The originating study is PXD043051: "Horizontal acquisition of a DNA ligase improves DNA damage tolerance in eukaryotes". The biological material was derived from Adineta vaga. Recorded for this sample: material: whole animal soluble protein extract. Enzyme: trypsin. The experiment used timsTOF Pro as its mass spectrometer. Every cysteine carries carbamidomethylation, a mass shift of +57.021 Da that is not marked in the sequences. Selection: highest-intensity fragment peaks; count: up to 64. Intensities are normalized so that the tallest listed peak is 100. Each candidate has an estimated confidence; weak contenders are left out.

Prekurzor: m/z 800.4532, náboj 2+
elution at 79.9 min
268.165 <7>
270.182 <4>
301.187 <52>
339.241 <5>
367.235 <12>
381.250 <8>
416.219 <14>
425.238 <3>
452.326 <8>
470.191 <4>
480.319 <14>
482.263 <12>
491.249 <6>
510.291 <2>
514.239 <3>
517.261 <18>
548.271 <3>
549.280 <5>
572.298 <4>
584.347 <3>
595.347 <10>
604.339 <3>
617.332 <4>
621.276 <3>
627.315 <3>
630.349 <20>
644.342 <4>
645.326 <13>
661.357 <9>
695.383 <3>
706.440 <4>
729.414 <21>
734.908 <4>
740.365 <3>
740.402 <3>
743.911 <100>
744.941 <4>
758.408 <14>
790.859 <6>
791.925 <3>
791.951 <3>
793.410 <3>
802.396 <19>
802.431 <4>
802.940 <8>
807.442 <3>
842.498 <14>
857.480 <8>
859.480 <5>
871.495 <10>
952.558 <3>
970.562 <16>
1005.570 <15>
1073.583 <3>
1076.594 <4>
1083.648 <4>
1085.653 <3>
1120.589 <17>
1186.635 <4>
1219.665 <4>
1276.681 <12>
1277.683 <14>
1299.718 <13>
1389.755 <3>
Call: IPLGVDYLVITDPGK
Estimated confidence: very high, 99%
PTMs: none | Theoretical neutral mass: 1598.8920 Da | Mass error: -0.1 ppm | Bonds covered: 12 of 14 | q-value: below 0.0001
Fragment ions:
- y3+, 301.187
- y4+, 416.219
- y5+, 517.261
- y6+, 630.349
- y7+, 729.414
- y8+, 842.498
- y9+, 1005.570
- y10+, 1120.589
- y11+, 1219.665
- y12+, 1276.681
- y13+, 1389.755
- y13++, 695.383
- y14++, 743.911
- b4+, 381.250
- b5+, 480.319
- b6+, 595.347
- b7+, 758.408
- b8+, 871.495
- b9+, 970.562
- b10+, 1083.648
- b12+, 1299.718
- y14-H2O++, 734.908
- b7-H2O+, 740.402
- b9-H2O+, 952.558
- a5+, 452.326
- int. PLG, 268.165
- int. LGV, 270.182
- int. PLGV, 367.235
- int. PLGVD, 482.263
- int. VDYL, 491.249
- int. PLGVDY, 645.326
- y12+ 13C, 1277.683